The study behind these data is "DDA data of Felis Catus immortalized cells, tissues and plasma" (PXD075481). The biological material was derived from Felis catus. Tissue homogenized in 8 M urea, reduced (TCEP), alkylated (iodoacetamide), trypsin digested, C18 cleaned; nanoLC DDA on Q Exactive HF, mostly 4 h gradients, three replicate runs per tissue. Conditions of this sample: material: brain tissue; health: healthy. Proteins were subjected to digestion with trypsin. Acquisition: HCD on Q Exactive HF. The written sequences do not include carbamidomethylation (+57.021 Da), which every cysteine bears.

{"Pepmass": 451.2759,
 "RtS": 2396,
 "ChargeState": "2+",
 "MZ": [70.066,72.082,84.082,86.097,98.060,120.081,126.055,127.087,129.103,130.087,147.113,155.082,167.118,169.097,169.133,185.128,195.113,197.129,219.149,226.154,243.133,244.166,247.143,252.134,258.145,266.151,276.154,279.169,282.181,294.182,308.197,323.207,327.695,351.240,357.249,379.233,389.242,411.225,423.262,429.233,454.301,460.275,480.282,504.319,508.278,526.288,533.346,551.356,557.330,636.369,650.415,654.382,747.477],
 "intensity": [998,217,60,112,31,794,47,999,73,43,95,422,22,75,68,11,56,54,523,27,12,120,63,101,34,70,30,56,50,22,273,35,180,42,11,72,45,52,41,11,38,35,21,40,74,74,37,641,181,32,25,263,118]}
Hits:
1) GPPVPPLPK (0.99)
Chemical formula: C44H72N10O10; Calculated monoisotopic mass: 900.5433 Da; Explained intensity: 60%; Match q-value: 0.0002; Protein: Amphiphysin (AMPH, A0ABI7X3D8); Location: 300-308; Precursor neutral mass: 900.537 Da; Residues whose order the peaks leave open: G1-P2
Matched peaks: 147.11 y1 | 244.17 y2 | 357.25 y3 | 454.30 y4 | 551.36 y5 | 747.48 y7 | 155.08 b2 | 252.13 b3 | 129.10 y1-H2O | 130.09 y1-NH3 | 226.15 y2-H2O | 127.09 a2 | 167.12 internal PP-CO | 169.13 internal PV-CO | 195.11 internal PP | 197.13 internal PV | 294.18 internal PPV | 308.20 internal PPL | 504.32 internal PVPPL | 70.07 P immonium | 72.08 V immonium | 84.08 K-NH3 immonium | 86.10 L/I immonium